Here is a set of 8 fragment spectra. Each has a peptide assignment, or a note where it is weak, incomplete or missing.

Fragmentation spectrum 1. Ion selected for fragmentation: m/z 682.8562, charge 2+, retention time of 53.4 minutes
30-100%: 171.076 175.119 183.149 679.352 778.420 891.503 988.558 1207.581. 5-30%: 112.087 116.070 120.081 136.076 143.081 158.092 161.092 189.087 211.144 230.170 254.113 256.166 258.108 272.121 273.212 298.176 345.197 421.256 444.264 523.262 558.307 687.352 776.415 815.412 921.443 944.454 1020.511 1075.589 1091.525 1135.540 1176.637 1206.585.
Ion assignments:
mz,ion
175.119,y1 +R
421.256,y3 +FV
921.443,y7
1020.511,y8 +V
345.197,b1 +(+229.16)-D
444.264,b2 +V
558.307,b3 +N
687.352,b4 +Q(+0.98)
815.412,b5 +Q
944.454,b6 +E
1091.525,b7 +F
158.092,y1-NH3
112.087,R-NH3 immonium
120.081,F immonium
230.170,cleaved tag
Putative peptide: (+229.16)-DVNQ(+0.98)QEFVR 0.90 or (+229.16)-DVNQQ(+0.98)EFVR 0.05
These differ only in where the modification sits.
Molecular formula: C56[13C]4H94N15[15N]O20; Backbone bonds with an ion: 8 of 8; Residues whose order the peaks leave open: none

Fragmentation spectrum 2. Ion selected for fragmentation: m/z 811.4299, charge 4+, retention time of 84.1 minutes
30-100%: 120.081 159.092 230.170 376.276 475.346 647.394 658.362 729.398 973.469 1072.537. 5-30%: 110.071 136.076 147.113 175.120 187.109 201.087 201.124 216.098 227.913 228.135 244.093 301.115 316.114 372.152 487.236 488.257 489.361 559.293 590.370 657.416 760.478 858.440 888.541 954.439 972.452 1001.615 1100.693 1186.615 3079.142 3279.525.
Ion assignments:
mz,ion
376.276,y1 +K(+229.16)
475.346,y2 +V
590.370,y3 +D
647.394,y4 +G
760.478,y5 +I
888.541,y6 +Q
1001.615,y7 +L
1100.693,y8 +V
488.257,b2 +(+229.16)-EE
559.293,b3 +A
658.362,b4 +V
729.398,b5 +A
858.440,b6 +E
973.469,b7 +D
1072.537,b8 +V
201.087,EA internal
216.098,QD-CO internal
228.135,LN internal
244.093,QD internal
301.115,QDG internal
316.114,AED internal
372.152,QDGA internal
159.092,W immonium
230.170,cleaved tag
Putative peptide: (+229.16)-EEAVAEDVLNVDAWQDGAVLQIGDVK(+229.16) via the M+1 peak 0.95
Molecular formula: C137[13C]8H231N33[15N]2O48; Backbone bonds with an ion: 15 of 25; Residues whose order the peaks leave open: E1-E2, L9-A18

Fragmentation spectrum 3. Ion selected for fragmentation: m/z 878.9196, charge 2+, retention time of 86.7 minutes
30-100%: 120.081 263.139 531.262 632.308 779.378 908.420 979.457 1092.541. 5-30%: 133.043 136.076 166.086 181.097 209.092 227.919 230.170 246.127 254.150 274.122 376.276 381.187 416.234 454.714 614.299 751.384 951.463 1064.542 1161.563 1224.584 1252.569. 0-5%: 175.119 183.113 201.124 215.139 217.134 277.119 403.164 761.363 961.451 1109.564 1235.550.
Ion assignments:
mz,ion
166.086,y1 +F
263.139,y2 +P
416.234,b2 +(+229.16)-AD
531.262,b3 +D
632.308,b4 +T
779.378,b5 +F
908.420,b6 +E
979.457,b7 +A
1092.541,b8 +L
1252.569,b9 +C(+57.02)
614.299,b4-H2O
761.363,b5-H2O
961.451,b7-H2O
751.384,a5
951.463,a7
1064.542,a8
1224.584,a9
246.127,LC(+57.02)-CO internal
274.122,LC(+57.02) internal
277.119,FE internal
403.164,C(+57.02)IE internal
120.081,F immonium
133.043,C(cam) immonium
230.170,cleaved tag
Putative peptide: (+229.16)-ADDTFEALC(+57.02)IEPF 0.99
Molecular formula: C76[13C]4H118N15[15N]O26S; Backbone bonds with an ion: 10 of 12; Specificity: one end was not made by the enzyme; Residues whose order the peaks leave open: A1-D2, I10-E11

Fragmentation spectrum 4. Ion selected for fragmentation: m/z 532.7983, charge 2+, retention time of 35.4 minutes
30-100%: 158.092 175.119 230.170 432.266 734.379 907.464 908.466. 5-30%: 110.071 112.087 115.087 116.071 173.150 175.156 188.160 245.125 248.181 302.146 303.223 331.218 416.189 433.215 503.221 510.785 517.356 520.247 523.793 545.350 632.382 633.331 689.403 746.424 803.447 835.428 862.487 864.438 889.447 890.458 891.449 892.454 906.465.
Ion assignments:
mz,ion
175.119,y1 +R
433.215,y5
520.247,y6 +S
633.331,y7 +I
734.379,y8 +T
331.218,b1 +(+229.16)-T
432.266,b2 +T
545.350,b3 +I
632.382,b4 +S
689.403,b5 +G
746.424,b6 +G
803.447,b7 +G
158.092,y1-NH3
245.125,y2-NH3
302.146,y3-NH3
416.189,y5-NH3
503.221,y6-NH3
303.223,a1
517.356,a3
523.793,prec-H2O++
112.087,R-NH3 immonium
230.170,cleaved tag
Putative peptide: (+229.16)-TTISGGGSR 0.99
Molecular formula: C40[13C]4H78N13[15N]O16; Backbone bonds with an ion: 8 of 8; Specificity: one end was not made by the enzyme; Residues whose order the peaks leave open: none

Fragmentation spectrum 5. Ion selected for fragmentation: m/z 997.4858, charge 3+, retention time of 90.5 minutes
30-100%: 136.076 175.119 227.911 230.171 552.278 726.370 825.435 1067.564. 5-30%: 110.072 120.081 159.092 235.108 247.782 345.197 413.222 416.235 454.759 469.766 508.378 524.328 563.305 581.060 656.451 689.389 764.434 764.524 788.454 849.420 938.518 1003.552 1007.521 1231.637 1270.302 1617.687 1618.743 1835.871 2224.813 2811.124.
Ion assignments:
mz,ion
175.119,y1 +R
552.278,y4 +TFE
764.434,y6 +IV
1007.521,y8 +NE
416.235,b2 +(+229.16)-GE
563.305,b3 +F
726.370,b4 +Y
825.435,b5 +V
938.518,b6 +I
1067.564,b7 +E
235.108,YA internal
120.081,F immonium
136.076,Y immonium
230.171,cleaved tag
Putative peptide: (+229.16)-GEFYVIEYAAC(+57.02)DATYNEIVTFER via the M+1 peak 0.90
Molecular formula: C133[13C]4H198N29[15N]O43S; Backbone bonds with an ion: 10 of 22; Residues whose order the peaks leave open: G1-E2, Y8-Y15, N16-E17, I18-V19, T20-E22

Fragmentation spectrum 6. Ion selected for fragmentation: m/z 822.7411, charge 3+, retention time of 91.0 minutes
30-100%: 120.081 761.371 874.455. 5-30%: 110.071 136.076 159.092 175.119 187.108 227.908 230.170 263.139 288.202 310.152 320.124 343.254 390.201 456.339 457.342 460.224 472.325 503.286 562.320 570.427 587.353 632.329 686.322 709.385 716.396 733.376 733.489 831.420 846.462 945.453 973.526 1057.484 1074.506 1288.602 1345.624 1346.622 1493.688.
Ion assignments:
mz,ion
175.119,y1 +R
288.202,y2 +L
472.325,y4 +AL
587.353,y5 +D
716.396,y6 +E
831.420,y7 +D
1074.506,y9 +EN
1288.602,y11 +DV
1345.624,y12 +G
390.201,b1 +(+229.16)-C(+57.02)
503.286,b2 +L
632.329,b3 +E
761.371,b4 +E
874.455,b5 +L
973.526,b6 +V
1057.484,y9-NH3
733.376,a4
846.462,a5
320.124,FGD internal
120.081,F immonium
230.170,cleaved tag
1346.622,y12 iso1
Putative peptide: (+229.16)-C(+57.02)LEELVFGDVENDEDALLR via the M+1 peak 0.99
Molecular formula: C103[13C]4H170N25[15N]O38S; Backbone bonds with an ion: 15 of 18; Residues whose order the peaks leave open: D9-V10, E11-N12, A16-L17

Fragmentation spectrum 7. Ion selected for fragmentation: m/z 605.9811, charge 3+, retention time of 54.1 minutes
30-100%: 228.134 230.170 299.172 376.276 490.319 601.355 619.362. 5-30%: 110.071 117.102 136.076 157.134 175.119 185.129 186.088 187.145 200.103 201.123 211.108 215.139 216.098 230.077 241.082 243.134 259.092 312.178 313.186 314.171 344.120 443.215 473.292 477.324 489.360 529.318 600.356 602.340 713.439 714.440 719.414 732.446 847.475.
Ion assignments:
mz,ion
376.276,y1 +K(+229.16)
490.319,y2 +N
619.362,y3 +E
732.446,y4 +L
847.475,y5 +D
228.134,b2 +VQ
299.172,b3 +A
473.292,y2-NH3
601.355,y3-H2O
602.340,y3-NH3
714.440,y4-H2O
211.108,b2-NH3
157.134,AL-CO internal
185.129,AL internal
186.088,AN internal
200.103,QA internal
215.139,LE-CO internal
230.077,ND internal
241.082,EE-H2O internal
243.134,LE internal
259.092,EE internal
313.186,QAL internal
314.171,ALE internal
344.120,NND internal
443.215,ALEE internal
230.170,cleaved tag
Putative peptide: VQALEEANNDLENK(+229.16) 0.99
Molecular formula: C73[13C]4H127N20[15N]O29; Backbone bonds with an ion: 7 of 13; Residues whose order the peaks leave open: V1-Q2, L4-N9

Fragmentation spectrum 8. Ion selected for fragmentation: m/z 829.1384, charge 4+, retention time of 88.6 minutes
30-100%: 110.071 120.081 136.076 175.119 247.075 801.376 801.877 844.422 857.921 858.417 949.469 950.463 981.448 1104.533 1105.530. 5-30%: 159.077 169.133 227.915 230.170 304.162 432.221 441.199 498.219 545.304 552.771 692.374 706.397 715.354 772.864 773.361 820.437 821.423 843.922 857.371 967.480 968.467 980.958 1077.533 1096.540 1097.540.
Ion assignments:
mz,ion
175.119,y1 +R
304.162,y2 +E
432.221,y3 +Q
545.304,y4 +L
692.374,y5 +F
821.423,y6 +Q(+0.98)
950.463,y7 +E
706.397,b4
967.480,b6 +C(+57.02)T
1104.533,b7 +H
552.771,b7++
715.354,b10++ +PVE
772.864,b11++ +D
801.376,b12++ +G
857.921,b13++ +I
980.958,b15++ +MD
949.469,b6-H2O
247.075,MD internal
441.199,PVED internal
498.219,PVEDG internal
110.071,H immonium
120.081,F immonium
230.170,cleaved tag
773.361,b11++ iso1
801.877,b12++ iso1
858.417,b13++ iso1
Putative peptide: (+229.16)-FTLDC(+57.02)THPVEDGIMDAANFEQ(+0.98)FLQER 0.30 or (+229.16)-FTLDC(+57.02)THPVEDGIMDAAN(+0.98)FEQFLQER 0.05
These differ only in where the modification sits.

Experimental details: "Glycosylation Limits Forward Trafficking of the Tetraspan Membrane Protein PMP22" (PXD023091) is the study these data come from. The sample analysed here came from Homo sapiens. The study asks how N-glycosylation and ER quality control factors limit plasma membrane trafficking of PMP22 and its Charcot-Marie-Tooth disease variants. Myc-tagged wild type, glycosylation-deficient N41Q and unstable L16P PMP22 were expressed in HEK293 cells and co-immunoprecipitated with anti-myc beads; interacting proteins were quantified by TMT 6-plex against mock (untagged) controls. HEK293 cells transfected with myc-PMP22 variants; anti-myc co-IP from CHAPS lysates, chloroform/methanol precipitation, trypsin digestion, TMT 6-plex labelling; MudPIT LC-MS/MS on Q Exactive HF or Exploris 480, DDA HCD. enzyme=trypsin. MS2 fragmentation method: HCD.